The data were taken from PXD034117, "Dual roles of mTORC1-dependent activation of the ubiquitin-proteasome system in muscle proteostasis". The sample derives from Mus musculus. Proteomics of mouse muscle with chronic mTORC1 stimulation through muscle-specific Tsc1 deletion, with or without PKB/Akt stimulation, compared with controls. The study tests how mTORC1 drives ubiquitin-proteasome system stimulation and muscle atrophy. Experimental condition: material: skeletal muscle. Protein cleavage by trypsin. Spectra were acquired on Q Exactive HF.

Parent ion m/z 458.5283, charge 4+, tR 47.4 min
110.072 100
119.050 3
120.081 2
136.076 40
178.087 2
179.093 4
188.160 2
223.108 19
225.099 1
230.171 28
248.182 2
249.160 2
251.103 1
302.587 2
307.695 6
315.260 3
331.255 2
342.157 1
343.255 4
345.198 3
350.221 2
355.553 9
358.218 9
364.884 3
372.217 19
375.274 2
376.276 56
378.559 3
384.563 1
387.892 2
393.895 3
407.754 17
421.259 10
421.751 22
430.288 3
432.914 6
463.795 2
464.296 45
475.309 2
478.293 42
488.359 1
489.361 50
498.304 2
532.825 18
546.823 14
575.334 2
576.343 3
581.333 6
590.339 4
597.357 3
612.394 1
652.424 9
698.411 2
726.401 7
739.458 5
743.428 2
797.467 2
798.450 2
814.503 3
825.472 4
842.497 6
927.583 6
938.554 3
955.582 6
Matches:
  (+229.16)-IDREVLHSYLK(+229.16), probability 99%
Molecular formula: C78[13C]8H141N19[15N]2O22
Error: +3.9 ppm
Bonds covered: 9 of 10
Precursor neutral mass: 1830.084 Da
Order not shown by the fragments: D2-R3
Annotation:
m/z 110.072: imm. H
m/z 376.276: y1
m/z 489.361: y2
m/z 478.293: b6++
m/z 136.076: imm. Y
m/z 230.171: cleaved tag
m/z 421.751: b5++
m/z 223.108: internal-SY-CO
m/z 372.217: b4++
m/z 546.823: b7++
m/z 652.424: y3
m/z 726.401: b4-NH3
m/z 581.333: b8-H2O++
m/z 842.497: b5
m/z 927.583: a6
m/z 307.695: b3++
m/z 955.582: b6
m/z 739.458: y4
m/z 343.255: b1
m/z 825.472: b5-NH3
m/z 590.339: b8++
m/z 393.895: b8+++
m/z 597.357: b3-NH3
m/z 364.884: b7+++
m/z 814.503: a5
m/z 938.554: b6-NH3
m/z 315.260: a1
m/z 430.288: a2
m/z 350.221: internal-VLH
m/z 743.428: b4
m/z 498.304: internal-REVL
m/z 225.099: internal-HS
m/z 251.103: internal-SY